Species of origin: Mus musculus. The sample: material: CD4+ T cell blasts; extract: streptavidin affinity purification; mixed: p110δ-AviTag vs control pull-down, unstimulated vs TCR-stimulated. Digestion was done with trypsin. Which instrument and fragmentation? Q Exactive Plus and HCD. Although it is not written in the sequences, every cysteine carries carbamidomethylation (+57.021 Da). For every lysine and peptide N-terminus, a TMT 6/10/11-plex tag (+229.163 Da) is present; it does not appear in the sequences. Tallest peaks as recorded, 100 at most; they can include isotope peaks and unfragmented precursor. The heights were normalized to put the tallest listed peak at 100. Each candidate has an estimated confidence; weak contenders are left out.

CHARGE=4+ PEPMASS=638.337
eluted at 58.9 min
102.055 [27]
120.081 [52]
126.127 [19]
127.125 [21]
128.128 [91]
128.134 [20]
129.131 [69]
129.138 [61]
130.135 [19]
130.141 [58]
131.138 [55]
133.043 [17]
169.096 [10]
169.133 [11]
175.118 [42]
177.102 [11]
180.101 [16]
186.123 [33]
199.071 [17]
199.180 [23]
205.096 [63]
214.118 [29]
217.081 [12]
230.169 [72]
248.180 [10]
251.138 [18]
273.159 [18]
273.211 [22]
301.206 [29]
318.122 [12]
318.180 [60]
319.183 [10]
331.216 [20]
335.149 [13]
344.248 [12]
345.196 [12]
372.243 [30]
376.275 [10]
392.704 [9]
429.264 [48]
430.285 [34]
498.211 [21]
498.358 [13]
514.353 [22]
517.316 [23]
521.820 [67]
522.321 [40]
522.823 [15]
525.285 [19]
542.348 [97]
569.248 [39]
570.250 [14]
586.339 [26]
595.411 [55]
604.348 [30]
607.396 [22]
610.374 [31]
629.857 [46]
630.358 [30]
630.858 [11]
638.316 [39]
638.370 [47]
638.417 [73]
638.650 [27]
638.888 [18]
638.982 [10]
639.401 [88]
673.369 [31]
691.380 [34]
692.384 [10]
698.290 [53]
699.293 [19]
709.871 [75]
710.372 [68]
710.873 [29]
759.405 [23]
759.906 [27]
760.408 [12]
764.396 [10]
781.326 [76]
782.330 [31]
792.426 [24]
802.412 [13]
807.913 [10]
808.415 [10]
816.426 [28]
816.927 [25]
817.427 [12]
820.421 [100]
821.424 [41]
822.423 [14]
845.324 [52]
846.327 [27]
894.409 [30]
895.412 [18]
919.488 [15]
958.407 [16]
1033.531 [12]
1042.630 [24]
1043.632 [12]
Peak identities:
- imm. E, 102.055
- reporter, 126.127
- reporter, 127.125
- reporter, 128.128
- reporter, 128.134
- reporter, 129.131
- reporter, 129.138
- reporter, 130.135
- reporter, 130.141
- reporter, 131.138
- imm. C(cam), 133.043
- y1, 175.118
- tag ion, 230.169
- b1, 331.216
- b2, 430.285
- b3, 517.316
- y6^2, 521.820
- y6^2 isotope, 522.321
- y6^2 2nd isotope, 522.823
- y7^2, 586.339
- b4, 604.348
- y8^2, 629.857
- y8^2 isotope, 630.358
- y8^2 2nd isotope, 630.858
- b5-H2O, 673.369
- b5, 691.380
- b5 isotope, 692.384
- y9^2, 709.871
- y9^2 isotope, 710.372
- y9^2 2nd isotope, 710.873
- y10^2, 759.405
- y10^2 isotope, 759.906
- y10^2 2nd isotope, 760.408
- a6, 792.426
- b6-H2O, 802.412
- y11-NH3^2, 807.913
- y11-NH3^2 isotope, 808.415
- y11^2, 816.426
- y11^2 isotope, 816.927
- y11^2 2nd isotope, 817.427
- b6, 820.421
- b6 isotope, 821.424
- b6 2nd isotope, 822.423
- b7, 919.488
- b8, 1033.531
- y6, 1042.630
- y6 isotope, 1043.632
Peptide candidates:
#1 TVSSSEVNVCSEPVWKQR (99%)
PTMs: only the fixed ones; Bond coverage: 13 of 17; Order not shown by the fragments: P13-Q17